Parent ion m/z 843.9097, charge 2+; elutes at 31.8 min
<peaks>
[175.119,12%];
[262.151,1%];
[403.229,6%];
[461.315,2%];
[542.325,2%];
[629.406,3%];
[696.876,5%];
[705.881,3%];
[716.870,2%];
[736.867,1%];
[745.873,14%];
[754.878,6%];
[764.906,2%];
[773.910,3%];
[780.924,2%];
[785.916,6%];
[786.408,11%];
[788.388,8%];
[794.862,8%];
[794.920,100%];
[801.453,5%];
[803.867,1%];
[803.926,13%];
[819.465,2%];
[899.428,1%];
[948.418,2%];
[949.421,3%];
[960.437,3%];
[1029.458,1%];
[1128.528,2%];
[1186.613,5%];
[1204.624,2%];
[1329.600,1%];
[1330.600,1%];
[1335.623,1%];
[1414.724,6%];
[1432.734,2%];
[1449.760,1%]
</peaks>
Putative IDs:
- [+304.2071]-RVS[+79.9663]GDAAQDLDR (99%)
Mods: a TMTpro tag on the N-terminus and phosphorylation on S3
Formula: C59[13C]7H113N20[15N]2O27P
Calculated mass: 1685.8059 Da
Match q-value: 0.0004
Species: Homo sapiens
Neutral mass: 1685.805 Da
Stretches of unproven order: V2-S3, G4-D5, A6-D9, L10-D11
Peaks accounted for: 175.119 [y1]; 403.229 [y3]; 461.315 [b1]; 629.406 [b3-98]; 788.388 [y7]; 794.920 [prec-98^2]; 801.453 [b5-98]; 899.428 [b5]; 960.437 [y9]; 1029.458 [y10-98]; 1128.528 [y11-98]; 1186.613 [b9-98]; 1414.724 [b11-98]

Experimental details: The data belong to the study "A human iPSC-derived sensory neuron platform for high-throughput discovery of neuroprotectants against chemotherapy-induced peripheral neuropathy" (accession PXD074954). The sample material stems from Homo sapiens. Experimental condition: run type: fraction series; extract: Fe-NTA phosphopeptide enrichment; fraction: 17. The proteins were cleaved with trypsin. Instrument used: Orbitrap Ascend. Fragmentation used: HCD.